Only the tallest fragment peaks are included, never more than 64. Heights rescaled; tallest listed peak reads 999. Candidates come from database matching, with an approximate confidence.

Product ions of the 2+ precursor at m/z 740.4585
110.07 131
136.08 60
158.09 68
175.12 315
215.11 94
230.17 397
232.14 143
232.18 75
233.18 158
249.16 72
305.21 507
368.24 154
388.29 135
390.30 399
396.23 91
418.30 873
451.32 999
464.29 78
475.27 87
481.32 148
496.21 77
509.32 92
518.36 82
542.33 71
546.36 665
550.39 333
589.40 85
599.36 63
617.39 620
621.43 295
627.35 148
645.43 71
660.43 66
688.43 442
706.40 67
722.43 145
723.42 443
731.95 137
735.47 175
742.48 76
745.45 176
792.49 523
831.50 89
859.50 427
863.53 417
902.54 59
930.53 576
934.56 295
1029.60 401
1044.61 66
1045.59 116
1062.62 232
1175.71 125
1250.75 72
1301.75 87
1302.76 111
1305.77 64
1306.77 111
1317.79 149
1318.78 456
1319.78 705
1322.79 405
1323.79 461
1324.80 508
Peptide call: [TMTpro]-LQAAGNAVK[TMTpro]
Chance of being right: 99%
Other contenders: none close
Elemental formula: C53[13C]14H116N14[15N]4O18
Theoretical neutral mass: 1478.9066 Da
Mass error: -2.8 ppm
Intensity explained: 58%
Bond coverage: 8 of 8
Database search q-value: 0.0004
Neutral mass: 1478.902 Da
Residues the ladder does not order: none
Peak assignments: 451.32 [y1 +K[TMTpro]], 550.39 [y2 +V], 621.43 [y3 +A], 735.47 [y4 +N], 368.24 [y4++], 792.49 [y5 +G], 863.53 [y6 +A], 934.56 [y7 +A], 1062.62 [y8 +Q], 418.30 [b1 +[TMTpro]-L], 546.36 [b2 +Q], 617.39 [b3 +A], 688.43 [b4 +A], 745.45 [b5 +G], 859.50 [b6 +N], 930.53 [b7 +A], 1029.60 [b8 +V], 1045.59 [y8-NH3], 390.30 [a1], 518.36 [a2], 589.40 [a3], 660.43 [a4], 831.50 [a6], 902.54 [a7], 731.95 [precursor-NH3++], 305.21 [whole tag]

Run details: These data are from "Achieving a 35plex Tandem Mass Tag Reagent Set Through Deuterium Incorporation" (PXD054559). In terms of species, the sample is from Homo sapiens. Sample details: material: cells. Digestion was done with trypsin. Note that fragmentation was by HCD.